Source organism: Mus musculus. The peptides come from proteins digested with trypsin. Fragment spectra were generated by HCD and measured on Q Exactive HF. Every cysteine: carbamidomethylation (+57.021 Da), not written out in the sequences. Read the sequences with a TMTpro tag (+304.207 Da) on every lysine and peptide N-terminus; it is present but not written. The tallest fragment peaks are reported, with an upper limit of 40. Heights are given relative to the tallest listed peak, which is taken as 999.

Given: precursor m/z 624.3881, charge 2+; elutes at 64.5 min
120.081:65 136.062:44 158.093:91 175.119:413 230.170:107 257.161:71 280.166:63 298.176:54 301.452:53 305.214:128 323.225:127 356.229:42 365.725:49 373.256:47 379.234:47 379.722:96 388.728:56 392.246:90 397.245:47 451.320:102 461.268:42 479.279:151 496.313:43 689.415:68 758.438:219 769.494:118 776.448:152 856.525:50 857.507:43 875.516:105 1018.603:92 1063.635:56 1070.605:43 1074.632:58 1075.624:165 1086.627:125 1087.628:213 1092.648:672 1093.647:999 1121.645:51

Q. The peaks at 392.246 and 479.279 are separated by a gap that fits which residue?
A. Gap 87.033: serine (S), residue mass 87.032.

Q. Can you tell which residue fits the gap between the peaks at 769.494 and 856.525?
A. A difference of 87.031 is observed; it matches serine (S), residue mass 87.032.

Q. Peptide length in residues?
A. Length: 9 residues.

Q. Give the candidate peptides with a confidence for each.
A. {"SSPLSVVVR": "99%"}

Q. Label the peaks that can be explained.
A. 158.09 -> y1-NH3, 175.12 -> y1, 257.16 -> y2-NH3, 280.17 -> internal SPL-H2O, 298.18 -> internal SPL, 305.21 -> intact tag, 356.23 -> y3-NH3, 373.26 -> y3, 392.25 -> b1, 397.25 -> internal PLSV, 461.27 -> b2-H2O, 479.28 -> b2, 496.31 -> internal PLSVV, 689.42 -> b4, 758.44 -> b5-H2O, 769.49 -> y7, 776.45 -> b5, 856.53 -> y8, 857.51 -> b6-H2O, 875.52 -> b6